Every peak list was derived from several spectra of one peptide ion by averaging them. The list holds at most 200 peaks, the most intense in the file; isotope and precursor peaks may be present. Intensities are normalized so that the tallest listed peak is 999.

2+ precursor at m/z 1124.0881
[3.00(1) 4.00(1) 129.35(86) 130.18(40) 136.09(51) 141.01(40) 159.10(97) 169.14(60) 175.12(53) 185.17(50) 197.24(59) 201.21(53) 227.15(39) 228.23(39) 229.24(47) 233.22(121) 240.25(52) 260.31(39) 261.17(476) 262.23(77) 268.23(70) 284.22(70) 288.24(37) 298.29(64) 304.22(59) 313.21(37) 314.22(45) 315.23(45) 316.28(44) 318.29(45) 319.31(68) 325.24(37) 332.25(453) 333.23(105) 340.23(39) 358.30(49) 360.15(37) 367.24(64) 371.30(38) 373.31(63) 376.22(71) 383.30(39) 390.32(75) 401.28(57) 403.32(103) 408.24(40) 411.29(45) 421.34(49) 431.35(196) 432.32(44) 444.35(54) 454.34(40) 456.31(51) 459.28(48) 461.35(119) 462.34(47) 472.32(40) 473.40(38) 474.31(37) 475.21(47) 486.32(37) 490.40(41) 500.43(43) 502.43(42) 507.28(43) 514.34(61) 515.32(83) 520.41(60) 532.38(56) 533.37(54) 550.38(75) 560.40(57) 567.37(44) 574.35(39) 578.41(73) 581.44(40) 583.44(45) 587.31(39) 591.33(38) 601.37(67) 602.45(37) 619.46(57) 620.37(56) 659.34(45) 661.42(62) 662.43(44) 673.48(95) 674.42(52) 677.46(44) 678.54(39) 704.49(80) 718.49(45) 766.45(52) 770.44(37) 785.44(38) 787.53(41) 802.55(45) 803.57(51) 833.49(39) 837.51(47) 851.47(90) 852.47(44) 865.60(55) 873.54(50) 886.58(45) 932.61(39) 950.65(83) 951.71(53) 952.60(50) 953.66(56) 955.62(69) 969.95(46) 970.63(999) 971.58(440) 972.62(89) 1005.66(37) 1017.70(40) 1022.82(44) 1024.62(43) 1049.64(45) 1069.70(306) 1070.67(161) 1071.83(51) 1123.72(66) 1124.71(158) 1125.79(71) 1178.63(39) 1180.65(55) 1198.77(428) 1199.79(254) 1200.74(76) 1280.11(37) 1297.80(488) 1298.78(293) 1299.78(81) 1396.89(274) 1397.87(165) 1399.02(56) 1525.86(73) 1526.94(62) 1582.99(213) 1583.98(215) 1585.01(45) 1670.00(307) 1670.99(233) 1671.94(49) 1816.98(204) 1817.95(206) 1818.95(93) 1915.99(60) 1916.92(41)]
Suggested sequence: M[+15.9949]LAVFSGEVVEVPAELVAAGSR
Reliability: 0.99
Competing matches: nothing close
Mods: oxidation on M1; Calculated mass: 2246.1617 Da
Peak assignments: 175.12 y1, 233.22 a2, 261.17 b2, 262.23 y2, 304.22 a3, 314.22 b3-H2O, 319.31 y3, 332.25 b3, 373.31 y4-NH3, 390.32 y4, 403.32 a4, 431.35 b4, 432.32 b4 iso1, 444.35 y5-NH3, 461.35 y5, 462.34 y5 iso1, 550.38 a5, 578.41 b5, 673.48 y7, 674.42 y7 iso1, 704.49 b7-H2O, 802.55 y8, 833.49 b8-H2O, 851.47 b8, 852.47 b8 iso1, 873.54 y9, 932.61 b9-H2O, 950.65 b9, 951.71 b9 iso1, 953.66 y10-NH3, 970.63 y10, 971.58 y10 iso1, 1049.64 b10, 1069.70 y11, 1070.67 y11 iso1, 1178.63 b11, 1180.65 y12-H2O, 1198.77 y12, 1199.79 y12 iso1, 1297.80 y13, 1298.78 y13 iso1, 1396.89 y14, 1397.87 y14 iso1, 1525.86 y15, 1526.94 y15 iso1, 1582.99 y16, 1583.98 y16 iso1, 1670.00 y17, 1670.99 y17 iso1, 1816.98 y18, 1817.95 y18 iso1

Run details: Sample species: Zea mays. Peptide fragmentation: HCD. Fragments were measured at unit resolution, so match them within 0.5 m/z.